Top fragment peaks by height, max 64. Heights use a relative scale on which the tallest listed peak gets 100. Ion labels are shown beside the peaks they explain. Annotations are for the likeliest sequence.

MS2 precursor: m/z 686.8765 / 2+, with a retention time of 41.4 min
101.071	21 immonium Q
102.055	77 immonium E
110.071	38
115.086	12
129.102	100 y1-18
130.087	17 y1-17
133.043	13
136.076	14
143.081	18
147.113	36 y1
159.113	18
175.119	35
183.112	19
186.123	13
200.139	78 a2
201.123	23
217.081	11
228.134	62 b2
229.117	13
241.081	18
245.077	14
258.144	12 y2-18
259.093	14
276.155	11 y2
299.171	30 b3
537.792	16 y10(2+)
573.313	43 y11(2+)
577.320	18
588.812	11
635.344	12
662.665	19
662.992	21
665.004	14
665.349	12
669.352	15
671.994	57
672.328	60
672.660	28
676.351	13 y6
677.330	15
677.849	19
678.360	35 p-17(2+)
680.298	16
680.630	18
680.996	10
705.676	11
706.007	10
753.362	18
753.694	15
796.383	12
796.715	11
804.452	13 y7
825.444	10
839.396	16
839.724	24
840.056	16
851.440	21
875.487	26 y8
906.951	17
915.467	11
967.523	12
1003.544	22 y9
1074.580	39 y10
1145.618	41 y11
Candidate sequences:
  NLAAQAKDATLEK, 0.99
Theoretical neutral mass: 1371.7358 Da
Error: +1.9 ppm
Bonds covered: 8 of 12
Measured neutral mass: 1371.738 Da
Residues whose order the peaks leave open: N1-L2, D8-L11

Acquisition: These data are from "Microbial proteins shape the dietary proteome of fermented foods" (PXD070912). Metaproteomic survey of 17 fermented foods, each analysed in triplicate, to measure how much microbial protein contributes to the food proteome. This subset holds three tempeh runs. Sample conditions: material: tempeh; extract: SDS lysate, S-Trap tryptic peptides. enzyme=trypsin. Tandem mass spectra were obtained on Orbitrap Exploris 480 by means of HCD fragmentation.